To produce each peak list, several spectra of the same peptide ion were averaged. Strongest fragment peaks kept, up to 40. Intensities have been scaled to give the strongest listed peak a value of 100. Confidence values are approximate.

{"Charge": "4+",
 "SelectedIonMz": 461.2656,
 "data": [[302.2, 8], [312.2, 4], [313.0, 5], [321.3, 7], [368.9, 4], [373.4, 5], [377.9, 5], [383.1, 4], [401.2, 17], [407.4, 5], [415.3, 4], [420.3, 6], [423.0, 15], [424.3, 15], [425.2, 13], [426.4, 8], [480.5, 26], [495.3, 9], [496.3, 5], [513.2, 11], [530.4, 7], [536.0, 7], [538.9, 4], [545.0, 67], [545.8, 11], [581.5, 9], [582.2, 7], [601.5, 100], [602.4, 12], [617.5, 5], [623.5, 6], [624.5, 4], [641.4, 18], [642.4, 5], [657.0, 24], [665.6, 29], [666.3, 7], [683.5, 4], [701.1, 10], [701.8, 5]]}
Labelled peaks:
423.0  y7++
424.3  b4-H2O
480.5  y8++
495.3  b5-H2O
513.2  b5
545.0  y9++
601.5  y10++
617.5  y5
641.4  b6
642.4  b6 isotope
665.6  y11++
701.1  y12++
Best hit: QVTIAQLEDVKPLLM[Oxidation]K, 99%
Elemental formula: C82H144N20O25S; Calculated monoisotopic mass: 1841.0332 Da; Bond coverage: 7 of 15; Protein: High-affinity zinc uptake system protein ZnuA (znuA, P39172); Residues: 101-116; Taxon: Escherichia coli

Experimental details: This one is from Escherichia coli. Fragmentation: CID. Fragment m/z values are accurate only to about 0.5.